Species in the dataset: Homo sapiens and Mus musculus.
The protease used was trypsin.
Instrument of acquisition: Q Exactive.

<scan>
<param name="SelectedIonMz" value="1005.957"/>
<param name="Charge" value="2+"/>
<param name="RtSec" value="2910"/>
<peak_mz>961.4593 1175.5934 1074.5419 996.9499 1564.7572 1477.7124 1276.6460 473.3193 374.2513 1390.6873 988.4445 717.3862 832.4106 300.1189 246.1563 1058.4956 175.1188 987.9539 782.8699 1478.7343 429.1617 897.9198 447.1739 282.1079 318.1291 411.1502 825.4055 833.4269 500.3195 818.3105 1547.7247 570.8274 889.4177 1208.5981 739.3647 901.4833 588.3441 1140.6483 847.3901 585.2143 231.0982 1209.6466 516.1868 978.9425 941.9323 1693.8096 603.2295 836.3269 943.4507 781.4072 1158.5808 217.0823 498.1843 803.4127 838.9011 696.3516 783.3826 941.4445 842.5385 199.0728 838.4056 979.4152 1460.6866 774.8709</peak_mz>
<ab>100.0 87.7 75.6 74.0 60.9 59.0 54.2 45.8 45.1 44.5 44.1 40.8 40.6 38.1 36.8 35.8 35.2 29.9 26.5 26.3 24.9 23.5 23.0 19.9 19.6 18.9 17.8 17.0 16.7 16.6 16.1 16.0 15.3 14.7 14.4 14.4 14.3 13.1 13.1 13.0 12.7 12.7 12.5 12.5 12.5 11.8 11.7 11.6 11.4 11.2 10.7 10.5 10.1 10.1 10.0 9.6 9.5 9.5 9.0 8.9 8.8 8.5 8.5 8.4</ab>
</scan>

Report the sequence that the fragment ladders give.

The precursor sits at m/z 1005.957 with charge 2+, so the neutral mass is 2009.899 Da.

From the C-terminus, the y series, with water plus one proton (19.018) as its origin:
y1 175.1188: +156.1010 = R
y2 246.1563: +71.0375 = A
y3 374.2513: +128.0950 = K
y4 473.3193: +99.0680 = V
y5 588.3441: +115.0248 = D
y6 717.3862: +129.0421 = E
y7 832.4106: +115.0244 = D
y8 961.4593: +129.0487 = E
y9 1074.5419: +113.0826 = L/I
y10 1175.5934: +101.0515 = T
y11 1276.6460: +101.0526 = T
y12 1390.6873: +114.0413 = N
y13 1477.7124: +87.0251 = S
y14 1564.7572: +87.0448 = S
y15 1693.8096: +129.0524 = E
From the end of the y ladder to the whole peptide (MH+): 317.10 = residues not identified by this step

b fragments, read from the N-terminus, starting with one proton (1.007):
b2 217.0823: +216.0750 = a gap that could be C + L/I, or D + T, or E + S
b3 318.1291: +101.0468 = T
b4 447.1739: +129.0448 = E
b? 836.3269: +389.1530 = residues not identified by this step

That gives <gap 216.0750>TESSNTTLEDEDVKAR; these steps do not settle the rest. L stands for leucine or isoleucine, which have the same mass.

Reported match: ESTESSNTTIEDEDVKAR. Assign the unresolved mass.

216.0750: ES, 216.075 by calculation
Peptide mass: 2009.903 Da (calculated).

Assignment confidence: 99%
Annotated peaks:
175.1188 → y1
199.0728 → b2-H2O
217.0823 → b2
231.0982 → int TE
246.1563 → y2
300.1189 → b3-H2O
318.1291 → b3
374.2513 → y3
429.1617 → b4-H2O
447.1739 → b4
473.3193 → y4
516.1868 → b5-H2O
588.3441 → y5
603.2295 → b6-H2O
717.3862 → y6
739.3647 → y13^2
782.8699 → y14^2
818.3105 → b8-H2O
832.4106 → y7
836.3269 → b8
838.4056 → y15-H2O^2
838.9011 → y15-H2O^2 isotope
847.3901 → y15^2
889.4177 → y16-NH3^2
897.9198 → y16^2
941.4445 → y17^2
943.4507 → y8-H2O
961.4593 → y8
996.9499 → precursor-H2O^2
1074.5419 → y9
1158.5808 → y10-NH3
1175.5934 → y10
1276.6460 → y11
1390.6873 → y12
1460.6866 → y13-NH3
1477.7124 → y13
1547.7247 → y14-NH3
1564.7572 → y14
1693.8096 → y15